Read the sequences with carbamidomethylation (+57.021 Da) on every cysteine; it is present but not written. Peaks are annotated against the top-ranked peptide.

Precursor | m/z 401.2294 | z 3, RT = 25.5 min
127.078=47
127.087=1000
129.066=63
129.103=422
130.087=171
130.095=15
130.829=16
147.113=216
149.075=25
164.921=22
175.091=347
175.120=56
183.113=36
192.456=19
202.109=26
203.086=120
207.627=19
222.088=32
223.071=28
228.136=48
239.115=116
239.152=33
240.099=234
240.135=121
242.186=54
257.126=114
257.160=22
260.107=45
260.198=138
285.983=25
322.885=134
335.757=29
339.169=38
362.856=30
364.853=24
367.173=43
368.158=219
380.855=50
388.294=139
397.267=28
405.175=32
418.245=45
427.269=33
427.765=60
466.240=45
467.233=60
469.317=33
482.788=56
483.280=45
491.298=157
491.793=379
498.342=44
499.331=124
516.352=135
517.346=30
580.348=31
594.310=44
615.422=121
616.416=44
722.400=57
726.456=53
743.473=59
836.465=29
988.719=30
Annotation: 147.11 = y1 +K | 260.20 = y2 +L | 388.29 = y3 +K | 516.35 = y4 +Q | 615.42 = y5 +V | 743.47 = y6 +Q | 203.09 = b2 +AM | 129.10 = y1-H2O | 130.09 = y1-NH3 | 242.19 = y2-H2O | 498.34 = y4-H2O | 499.33 = y4-NH3 | 726.46 = y6-NH3 | 427.77 = y7-NH3^2+ | 491.79 = y8-NH3^2+ | 175.09 = a2 | 469.32 = internal VQKL
Putative IDs:
1. AMQQQVQKLK (0.99)
Mods: none
Molecular formula: C51H92N16O15S
Calculated monoisotopic mass: 1200.6649 Da
Precursor error: +1.2 ppm
Intensity explained: 43%
Organism: Homo sapiens

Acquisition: Sample source (organism): Homo sapiens. The proteins underwent trypsin digestion. The spectra were recorded with HCD fragmentation.